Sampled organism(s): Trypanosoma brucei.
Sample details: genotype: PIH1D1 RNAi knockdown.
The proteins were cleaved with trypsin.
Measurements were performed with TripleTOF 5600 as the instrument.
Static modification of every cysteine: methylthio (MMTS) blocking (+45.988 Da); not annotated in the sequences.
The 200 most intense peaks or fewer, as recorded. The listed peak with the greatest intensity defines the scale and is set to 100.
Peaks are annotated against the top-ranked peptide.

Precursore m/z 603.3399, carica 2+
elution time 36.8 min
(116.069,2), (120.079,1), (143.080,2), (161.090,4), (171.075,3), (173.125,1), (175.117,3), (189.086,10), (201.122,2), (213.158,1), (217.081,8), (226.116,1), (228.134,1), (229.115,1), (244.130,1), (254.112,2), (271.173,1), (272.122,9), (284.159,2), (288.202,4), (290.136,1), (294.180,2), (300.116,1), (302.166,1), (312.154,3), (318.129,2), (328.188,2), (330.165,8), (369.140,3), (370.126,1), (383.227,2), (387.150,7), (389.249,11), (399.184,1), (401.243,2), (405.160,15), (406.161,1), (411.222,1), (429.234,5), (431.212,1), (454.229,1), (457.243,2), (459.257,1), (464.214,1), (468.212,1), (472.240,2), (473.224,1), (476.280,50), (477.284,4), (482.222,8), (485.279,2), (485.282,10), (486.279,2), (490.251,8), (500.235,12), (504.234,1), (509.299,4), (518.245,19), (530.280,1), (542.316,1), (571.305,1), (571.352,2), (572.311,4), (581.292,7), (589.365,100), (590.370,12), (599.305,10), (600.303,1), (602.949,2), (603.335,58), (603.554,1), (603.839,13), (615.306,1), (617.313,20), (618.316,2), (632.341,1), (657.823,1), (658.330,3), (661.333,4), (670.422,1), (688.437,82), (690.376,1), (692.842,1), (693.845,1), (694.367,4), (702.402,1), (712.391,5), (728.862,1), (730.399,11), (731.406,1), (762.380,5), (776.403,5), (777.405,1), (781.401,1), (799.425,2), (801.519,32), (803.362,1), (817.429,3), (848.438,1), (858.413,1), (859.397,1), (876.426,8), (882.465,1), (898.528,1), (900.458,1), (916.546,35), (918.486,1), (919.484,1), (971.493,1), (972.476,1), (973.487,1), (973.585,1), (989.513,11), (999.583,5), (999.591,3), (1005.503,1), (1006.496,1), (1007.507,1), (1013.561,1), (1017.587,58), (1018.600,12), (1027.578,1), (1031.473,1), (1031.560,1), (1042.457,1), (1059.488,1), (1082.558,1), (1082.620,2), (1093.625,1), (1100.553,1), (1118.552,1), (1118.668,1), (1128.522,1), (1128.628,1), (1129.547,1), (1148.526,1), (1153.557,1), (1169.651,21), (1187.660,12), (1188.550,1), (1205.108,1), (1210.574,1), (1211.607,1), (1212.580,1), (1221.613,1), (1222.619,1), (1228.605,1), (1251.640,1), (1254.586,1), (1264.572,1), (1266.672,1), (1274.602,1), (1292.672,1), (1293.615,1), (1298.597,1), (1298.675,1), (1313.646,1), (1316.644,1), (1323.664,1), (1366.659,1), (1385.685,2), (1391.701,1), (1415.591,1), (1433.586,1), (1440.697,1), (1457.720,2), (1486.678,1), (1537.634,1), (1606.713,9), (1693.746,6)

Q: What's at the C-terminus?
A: R, that is, arginine.

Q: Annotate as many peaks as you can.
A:
175.117  y(1) +R
288.202  y(2) +I
389.249  y(3) +T
476.280  y(4) +S
589.365  y(5) +L
688.437  y(6) +V
801.519  y(7) +L
916.546  y(8) +D
1017.587  y(9) +T
509.299  y(9)²⁺
189.086  b(2) +ST
290.136  b(3) +T
405.160  b(4) +D
518.245  b(5) +L
617.313  b(6) +V
730.399  b(7) +L
817.429  b(8) +S
918.486  b(9) +T
1031.560  b(10) +I
271.173  y(2)-NH3
459.257  y(4)-NH3
571.352  y(5)-H2O
670.422  y(6)-H2O
898.528  y(8)-H2O
999.583  y(9)-H2O
171.075  b(2)-H2O
272.122  b(3)-H2O
387.150  b(4)-H2O
500.235  b(5)-H2O
599.305  b(6)-H2O
712.391  b(7)-H2O
799.425  b(8)-H2O
900.458  b(9)-H2O
1013.561  b(10)-H2O
161.090  a(2)
490.251  a(5)
702.402  a(7)
603.335  precursor²⁺
173.125  internal LS-CO
201.122  internal LS
213.158  internal LV
217.081  internal TD
229.115  internal DL
284.159  internal LST-H2O
300.116  internal TTD-H2O
302.166  internal LST
312.154  internal TDL-H2O
318.129  internal TTD
328.188  internal DLV
330.165  internal TDL
401.243  internal VLST
429.234  internal TDLV
431.212  internal TTDL
406.161  b(4) iso1
477.284  y(4) iso1
590.370  y(5) iso1
600.303  b(6)-H2O iso1
603.839  precursor²⁺ iso1
618.316  b(6) iso1
731.406  b(7) iso1
919.484  b(9) iso1
1018.600  y(9) iso1

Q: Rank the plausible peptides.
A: STTDLVLSTIR
Chance of being right: 99%

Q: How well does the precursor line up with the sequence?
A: Calculated m/z: 603.3404; error: -0.9 ppm.